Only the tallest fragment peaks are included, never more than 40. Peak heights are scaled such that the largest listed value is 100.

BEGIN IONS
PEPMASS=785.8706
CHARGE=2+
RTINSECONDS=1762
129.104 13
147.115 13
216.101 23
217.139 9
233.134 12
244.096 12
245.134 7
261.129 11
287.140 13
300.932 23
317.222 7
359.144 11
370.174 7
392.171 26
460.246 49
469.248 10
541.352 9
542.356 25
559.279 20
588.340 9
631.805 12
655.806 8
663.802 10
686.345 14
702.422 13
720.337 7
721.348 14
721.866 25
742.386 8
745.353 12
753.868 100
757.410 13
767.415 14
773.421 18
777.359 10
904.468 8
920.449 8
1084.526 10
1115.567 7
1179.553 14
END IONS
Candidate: MLM(+15.99)MQM(+15.99)GQKPSEK
Certainty: 0.50
Also possible: MLM(+15.99)M(+15.99)QMGQKPSEK (0.45)
Precursor neutral mass: 1569.727 Da
Matched peaks, taking the likeliest candidate:
129.104  y1-H2O+
147.115  y1+
217.139  a2+
245.134  b2+
392.171  b3+
460.246  y4+
588.340  y5+
631.805  y11-CH4SO++
663.802  y11++
720.337  y12++
753.868  parent-CH4SO++
773.421  y7+
777.359  parent-NH3++
920.449  y8+
1115.567  y10-CH4SO+
1179.553  y10+

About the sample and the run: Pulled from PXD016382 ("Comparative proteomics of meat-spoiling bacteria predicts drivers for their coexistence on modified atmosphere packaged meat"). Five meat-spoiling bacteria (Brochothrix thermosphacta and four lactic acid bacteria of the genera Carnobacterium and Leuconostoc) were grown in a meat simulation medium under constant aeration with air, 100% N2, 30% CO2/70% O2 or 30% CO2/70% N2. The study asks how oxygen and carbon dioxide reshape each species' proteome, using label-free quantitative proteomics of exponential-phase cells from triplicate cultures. Proteolysis: trypsin. The instrument in this experiment was Q Exactive HF-X; ions were fragmented by HCD.